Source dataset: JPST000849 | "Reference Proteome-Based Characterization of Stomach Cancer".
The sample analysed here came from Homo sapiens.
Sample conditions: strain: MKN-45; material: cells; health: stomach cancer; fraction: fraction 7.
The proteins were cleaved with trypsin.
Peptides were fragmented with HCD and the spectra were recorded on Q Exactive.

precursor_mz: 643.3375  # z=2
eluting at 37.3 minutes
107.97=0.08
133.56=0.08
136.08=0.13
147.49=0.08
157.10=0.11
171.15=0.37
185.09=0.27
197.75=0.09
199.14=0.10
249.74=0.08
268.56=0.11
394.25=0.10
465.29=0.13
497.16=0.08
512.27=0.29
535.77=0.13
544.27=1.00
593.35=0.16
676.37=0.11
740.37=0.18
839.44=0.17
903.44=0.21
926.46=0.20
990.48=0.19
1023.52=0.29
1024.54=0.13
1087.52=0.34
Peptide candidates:
1. VVPSYM(+15.99)QAVNR(+6.02) (0.99)
Molecular formula: C49[13C]6H90N16O17S
Share of listed intensity explained: 69%
Protein: Importin-4 (IPO4, Q8TEX9)
Location: 751-761
Neutral mass: 1284.660 Da
Order not fixed by the main ion series: Y5-M6, V9-R11
Peak annotations:
107.97=0.08 [?]
133.56=0.08 [?]
136.08=0.13 [immonium Y]
147.49=0.08 [?]
157.10=0.11 [internal PS-CO]
171.15=0.37 [a2]
185.09=0.27 [internal PS]
197.75=0.09 [?]
199.14=0.10 [b2]
249.74=0.08 [?]
268.56=0.11 [?]
394.25=0.10 [y3]
465.29=0.13 [y4]
497.16=0.08 [?]
512.27=0.29 [y9-CH4SO^2]
535.77=0.13 [?]
544.27=1.00 [y9^2]
593.35=0.16 [y5]
676.37=0.11 [?]
740.37=0.18 [?]
839.44=0.17 [y7-CH4SO]
903.44=0.21 [y7]
926.46=0.20 [?]
990.48=0.19 [y8]
1023.52=0.29 [?]
1024.54=0.13 [?]
1087.52=0.34 [y9]